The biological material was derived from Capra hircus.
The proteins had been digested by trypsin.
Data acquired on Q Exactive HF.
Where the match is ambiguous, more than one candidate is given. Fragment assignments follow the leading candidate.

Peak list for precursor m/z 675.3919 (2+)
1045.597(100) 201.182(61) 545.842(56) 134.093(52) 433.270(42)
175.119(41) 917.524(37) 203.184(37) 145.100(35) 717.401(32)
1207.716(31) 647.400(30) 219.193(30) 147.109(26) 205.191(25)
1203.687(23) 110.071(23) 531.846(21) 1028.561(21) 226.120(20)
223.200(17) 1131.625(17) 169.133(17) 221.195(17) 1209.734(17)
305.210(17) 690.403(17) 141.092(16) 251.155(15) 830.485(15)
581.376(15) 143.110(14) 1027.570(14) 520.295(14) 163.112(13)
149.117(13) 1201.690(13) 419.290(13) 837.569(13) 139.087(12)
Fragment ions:
- b1, 433.270
- y1, 175.119
- y9, 917.524
- y7, 717.401
- intact tag, 305.210
- b4, 690.403
- y8, 830.485
- b2, 520.295
Leading candidate: (itraq8)-QSIGPVAAFR
Estimated confidence: 0.99
Not ruled out: none found
Mods: an iTRAQ 8-plex tag on the N-terminus; Formula: C54[13C]7H100N17[15N]O16; Calculated monoisotopic mass: 1348.7770 Da; Error: -5.7 ppm; Intensity explained: 21%; Backbone bonds with an ion: 5 of 9; Precursor neutral mass: 1348.769 Da